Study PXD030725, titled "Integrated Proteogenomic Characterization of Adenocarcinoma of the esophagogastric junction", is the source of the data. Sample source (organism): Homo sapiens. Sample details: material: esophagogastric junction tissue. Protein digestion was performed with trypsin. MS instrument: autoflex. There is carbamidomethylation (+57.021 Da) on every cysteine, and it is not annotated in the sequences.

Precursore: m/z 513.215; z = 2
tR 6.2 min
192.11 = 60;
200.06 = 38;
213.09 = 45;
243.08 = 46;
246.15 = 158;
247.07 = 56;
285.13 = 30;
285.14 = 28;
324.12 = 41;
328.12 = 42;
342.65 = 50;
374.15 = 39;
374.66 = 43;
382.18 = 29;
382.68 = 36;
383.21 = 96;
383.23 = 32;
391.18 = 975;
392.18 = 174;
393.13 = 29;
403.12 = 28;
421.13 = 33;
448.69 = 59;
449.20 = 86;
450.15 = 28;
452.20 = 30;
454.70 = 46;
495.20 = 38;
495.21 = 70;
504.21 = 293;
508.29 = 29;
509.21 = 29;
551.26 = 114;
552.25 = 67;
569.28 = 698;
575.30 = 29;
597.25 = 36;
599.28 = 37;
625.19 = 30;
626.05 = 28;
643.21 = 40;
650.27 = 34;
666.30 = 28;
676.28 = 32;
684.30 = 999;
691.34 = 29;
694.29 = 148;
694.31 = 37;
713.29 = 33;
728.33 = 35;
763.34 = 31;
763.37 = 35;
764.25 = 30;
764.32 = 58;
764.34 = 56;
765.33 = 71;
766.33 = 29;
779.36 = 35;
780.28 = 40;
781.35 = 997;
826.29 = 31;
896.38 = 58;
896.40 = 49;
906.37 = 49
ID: EDPDGEHAR [high, 99%]
Modified residues: none
Molecular formula: C40H60N14O18
Theoretical neutral mass: 1024.4210 Da
Intensity explained: 72%
Bond coverage: 6 of 8
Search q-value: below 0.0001
Protein match: Heterogeneous nuclear ribonucleoprotein M (HNRNPM, P52272)
Neutral mass: 1024.415 Da
Stretches of unproven order: G5-E6, A8-R9
Matched peaks: 213.09 (int. DP), 246.15 (y2), 285.14 (y5²⁺), 324.12 (b3-H2O), 342.65 (y6²⁺), 382.18 (y7-H2O²⁺), 382.68 (y7-NH3²⁺), 383.21 (y3), 391.18 (y7²⁺), 448.69 (y8²⁺), 504.21 (prec-H2O²⁺), 551.26 (y5-H2O), 552.25 (y5-NH3), 569.28 (y5), 643.21 (b6), 666.30 (y6-H2O), 684.30 (y6), 763.34 (y7-H2O), 764.34 (y7-NH3), 780.28 (b7), 781.35 (y7), 896.38 (y8)